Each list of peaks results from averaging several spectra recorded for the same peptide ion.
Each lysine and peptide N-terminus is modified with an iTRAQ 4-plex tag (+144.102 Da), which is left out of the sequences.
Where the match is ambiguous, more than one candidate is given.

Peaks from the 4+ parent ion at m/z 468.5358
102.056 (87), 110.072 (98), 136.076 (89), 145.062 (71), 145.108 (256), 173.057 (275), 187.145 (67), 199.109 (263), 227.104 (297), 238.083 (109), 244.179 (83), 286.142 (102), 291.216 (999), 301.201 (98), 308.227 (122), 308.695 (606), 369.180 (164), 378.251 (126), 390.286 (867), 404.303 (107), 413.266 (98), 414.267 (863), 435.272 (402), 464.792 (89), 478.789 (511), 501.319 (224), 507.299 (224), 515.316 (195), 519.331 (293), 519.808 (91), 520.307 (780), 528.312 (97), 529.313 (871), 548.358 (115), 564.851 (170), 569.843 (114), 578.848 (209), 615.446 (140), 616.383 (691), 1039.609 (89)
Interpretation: VVKPDETVVPEVK
How sure: 0.99
Could also be: none
Molecular formula: C77[13C]9H147N18[15N]3O24; Explained intensity: 75%; Bonds covered: 10 of 12; Stretches of unproven order: V2-K3, P4-D5
Fragment matches: y1 = 291.216; b7++ = 529.313; y2 = 390.286; b5++ = 414.267; b7-H2O++ = 520.307; y4 = 616.383; y4++ = 308.695; b6++ = 478.789; int(PE) = 227.104; y3 = 519.331; int(PE-CO) = 199.109; whole tag = 145.108; y3-H2O = 501.319; b8++ = 578.848; b3 = 615.446; b3++ = 308.227; b8-H2O++ = 569.843; b7-H2O = 1039.609; imm E = 102.056; b1 = 244.179

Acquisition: The sample under study is from Plasmodium falciparum. How were the ions fragmented? By HCD.